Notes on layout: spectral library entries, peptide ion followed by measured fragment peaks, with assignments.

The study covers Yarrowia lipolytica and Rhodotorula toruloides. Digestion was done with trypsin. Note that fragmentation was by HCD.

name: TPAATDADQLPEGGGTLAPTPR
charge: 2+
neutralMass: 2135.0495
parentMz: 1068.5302
mass: [112.373,138.255,144.592,178.314,205.446,226.848,240.133,270.145,272.170,341.183,363.088,442.223,470.272,541.307,640.051,644.292,647.055,743.321,770.314,871.372,926.510,956.475,966.454,984.464,1025.284,1059.534,1152.375,1152.601,1265.687,1393.765,1508.766,1579.798,1627.406,1648.776,1795.882]
abundance: [2,2,3,10,3,3,3,9,6,5,3,4,12,5,3,4,3,7,4,8,7,4,9,17,4,8,3,100,18,6,12,7,4,4,6]
ann: [null,null,null,null,null,null,"internal-PAA","b3","y2","b4",null,"b5","y4","y5",null,null,null,"b8",null,"b9","y10",null,"b10-18","b10",null,"prec-18(2+)",null,"y12","y13","y14","y15","y16",null,"b18-18","y18"]
Certainty: 99%

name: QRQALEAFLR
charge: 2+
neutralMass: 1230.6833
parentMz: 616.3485
mass: [110.070,120.080,141.102,147.112,148.211,148.223,148.234,158.093,165.276,175.118,178.322,212.103,218.249,227.175,230.112,240.097,247.982,249.843,250.042,258.107,268.139,271.176,284.124,291.524,359.159,368.154,369.138,379.172,387.152,418.240,485.224,497.195,506.308,519.279,552.301,568.238,598.830,599.323,607.344,607.838,608.330,635.350,663.349,683.399,697.276,726.389,754.439,797.430,810.361,819.474,843.464,869.467,931.482,940.493,944.497,947.527,1029.587,1037.555,1057.571]
abundance: [8,20,12,9,13,28,11,11,7,47,22,9,8,9,13,21,9,7,9,13,17,14,17,8,9,10,12,14,9,9,9,12,35,17,11,20,32,17,100,93,11,16,12,21,72,29,32,17,30,20,17,21,10,27,22,38,15,40,17]
ann: [null,"Imm-F",null,null,null,null,null,"y1-17",null,"y1",null,null,null,null,null,null,null,null,null,null,"b2-17","y2-17",null,null,null,null,null,null,null,"y3-17",null,null,"y4",null,null,null,null,null,"prec-18(2+)","prec-17(2+)",null,"y5",null,null,null,"b6",null,"b7",null,"y7",null,null,null,null,"b8","y8","a9",null,"b9"]
Certainty: 99%

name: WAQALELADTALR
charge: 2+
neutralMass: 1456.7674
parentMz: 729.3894
mass: [110.070,120.080,130.064,136.075,147.112,157.133,159.091,170.059,175.119,178.325,185.127,200.102,228.133,230.128,241.096,249.159,258.122,271.140,277.153,284.167,386.182,412.254,426.239,431.190,440.191,457.216,460.288,497.285,499.228,542.305,570.292,575.314,591.828,646.351,667.385,699.352,711.343,714.356,719.879,720.379,720.870,725.364,754.413,759.434,825.455,838.408,870.964,887.478,888.477,904.504,908.947,931.470,934.496,958.608,1001.559,1060.890,1072.597,1083.563,1084.550,1121.553,1183.621,1200.656,1213.624,1271.689]
abundance: [25,13,7,44,11,9,33,7,13,15,8,13,7,16,7,48,17,9,31,7,34,11,8,10,8,18,23,10,15,10,8,23,42,54,11,8,14,11,8,11,11,7,20,63,16,9,8,10,100,8,8,8,9,19,91,12,90,10,11,8,10,42,7,31]
ann: [null,null,null,null,null,"internal-AL-28","Imm-W",null,"y1",null,"internal-AL","internal-AQ",null,"a2",null,null,"b2","internal-AQA",null,null,"b3",null,null,null,"b4-17","b4","y4",null,null,null,null,"y5","y11-18(2+)","y6",null,"b6",null,null,null,"prec-18(2+)","prec-17(2+)",null,null,"y7",null,null,null,null,"y8",null,null,null,null,null,"y9",null,"y10",null,null,null,"y11-17","y11",null,"y12"]
Certainty: 99%

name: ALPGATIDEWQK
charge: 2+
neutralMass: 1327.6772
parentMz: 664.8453
mass: [110.071,129.102,147.112,155.081,157.133,178.327,181.109,185.129,192.076,200.138,209.103,226.118,228.134,262.150,266.125,269.459,272.126,289.825,309.157,310.180,317.217,327.166,327.203,337.161,338.147,365.196,379.800,393.191,408.235,436.230,437.216,438.234,440.253,456.245,461.251,464.262,466.204,507.301,535.299,536.291,537.272,555.272,563.780,565.273,572.785,590.294,593.303,598.324,619.317,621.297,629.311,636.346,646.324,647.315,684.320,705.318,818.404,871.459,872.462,873.443,919.448,990.483,1047.513,1144.562]
abundance: [3,2,4,4,5,3,2,2,1,2,16,6,2,3,3,1,1,1,2,2,6,2,3,32,2,2,1,2,4,23,1,2,1,7,3,2,2,4,19,2,2,3,6,11,100,4,2,2,4,4,3,8,5,8,3,5,4,2,5,2,8,5,12,12]
ann: [null,"y1-18","y1","internal-PG","a2",null,null,"b2",null,null,null,"internal-PGA",null,null,null,null,null,null,null,null,null,"internal-PGAT",null,null,null,null,null,null,null,null,null,null,"internal-PGATI",null,"y3",null,null,null,null,null,null,null,"y10-18(2+)",null,"y10(2+)","y4",null,null,null,null,null,null,null,null,null,"y5","y6",null,null,null,"y7","y8","y9","y10"]
Certainty: 99%

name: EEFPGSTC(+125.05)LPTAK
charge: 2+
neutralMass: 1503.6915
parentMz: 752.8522
mass: [120.080,122.168,122.179,127.086,129.102,130.086,147.112,155.081,178.314,195.076,213.087,214.118,217.133,218.149,224.101,231.097,241.082,242.113,245.129,259.092,272.171,319.195,325.150,360.155,388.150,398.239,402.164,406.160,416.190,416.250,529.334,532.264,541.271,542.227,550.276,571.221,614.805,623.810,656.309,666.293,684.303,743.867,757.391,858.437,882.396,909.454,935.423,945.469,953.429,973.486,984.492,1002.490,1081.530,1087.502,1088.516,1099.541,1246.609]
abundance: [28,3,1,1,2,1,3,4,3,2,3,1,2,3,1,12,12,4,1,43,2,1,1,2,4,2,1,5,1,18,3,5,12,1,100,1,2,35,2,2,5,1,6,11,1,1,1,10,2,1,1,29,4,1,1,96,8]
ann: ["Imm-F",null,null,"internal-PG-28","y1-18","y1-17","y1","internal-PG",null,null,null,null,"internal-FP-28","y2","internal-PGS-18","a2","b2-18","internal-PGS","internal-FP","b2",null,"y3",null,null,"b3-18","y4-18",null,"b3",null,"y4","y5",null,"y10-18(2+)","b5-18","y10(2+)","internal-PGSTC(+125.05)","y11-18(2+)","y11(2+)",null,null,"internal-PGSTC(+125.05)L",null,"y6","y7",null,null,null,"y8",null,null,null,"y9","y10-18",null,null,"y10","y11"]
Certainty: 99%

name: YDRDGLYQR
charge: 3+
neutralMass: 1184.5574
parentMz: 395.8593
mass: [110.070,119.049,120.080,136.064,136.075,147.044,158.092,175.118,177.101,177.897,178.323,186.087,205.097,263.361,286.150,303.178,309.646,316.899,334.098,335.892,336.902,346.671,355.372,359.904,387.162,400.229,435.195,454.244,466.241,473.564,511.755,515.257,532.244,540.289,586.295,597.313,607.248,636.346,643.315,692.337,720.332,1106.790]
abundance: [9,10,100,6,90,7,7,32,16,5,9,6,29,5,15,28,14,5,5,7,12,25,6,7,11,15,9,8,53,6,38,30,6,17,29,12,30,24,86,12,10,8]
ann: [null,null,null,null,"Imm-Y",null,"y1-17","y1",null,null,null,null,null,null,"y2-17","y2",null,null,null,null,null,null,null,null,"internal-DRD",null,"b3","y7(2+)","y3",null,"y8(2+)",null,null,null,null,null,"b5","y5",null,"a6","b6",null]
Certainty: 99%